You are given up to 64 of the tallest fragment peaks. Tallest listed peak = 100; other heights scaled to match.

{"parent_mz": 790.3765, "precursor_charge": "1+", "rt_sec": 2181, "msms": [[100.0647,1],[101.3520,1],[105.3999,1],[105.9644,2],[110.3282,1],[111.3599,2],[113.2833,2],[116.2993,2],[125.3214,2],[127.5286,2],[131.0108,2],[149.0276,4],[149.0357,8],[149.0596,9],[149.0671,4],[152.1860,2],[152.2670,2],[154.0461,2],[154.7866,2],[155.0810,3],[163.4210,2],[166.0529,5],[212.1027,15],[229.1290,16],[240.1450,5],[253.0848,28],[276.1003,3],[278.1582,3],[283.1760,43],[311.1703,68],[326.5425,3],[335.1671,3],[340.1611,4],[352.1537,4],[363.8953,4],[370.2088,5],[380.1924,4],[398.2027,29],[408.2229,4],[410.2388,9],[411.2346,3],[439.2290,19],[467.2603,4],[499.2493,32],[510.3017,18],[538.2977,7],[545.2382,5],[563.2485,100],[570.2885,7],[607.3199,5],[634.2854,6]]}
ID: VGAPGGVSM[Oxidation] (99%)
Chemical formula: C32H55N9O12S
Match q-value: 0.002
Taxon: Homo sapiens
Residues the ladder does not order: V1-G2, P4-G6
Assigned peaks: {"166.0529": "y1", "253.0848": "y2", "352.1537": "y3", "563.2485": "y6", "634.2854": "y7", "439.2290": "b6", "538.2977": "b7", "499.2493": "y6-CH4SO", "545.2382": "y6-H2O", "570.2885": "y7-CH4SO", "607.3199": "b8-H2O", "411.2346": "a6", "510.3017": "a7", "212.1027": "internal PGG", "311.1703": "internal PGGV", "398.2027": "internal PGGVS"}

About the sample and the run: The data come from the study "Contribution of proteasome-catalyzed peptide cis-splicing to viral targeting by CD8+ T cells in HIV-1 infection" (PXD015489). Sample source (organism): Homo sapiens. The samples were not digested with a protease. The instrument in this experiment was Orbitrap Fusion Lumos.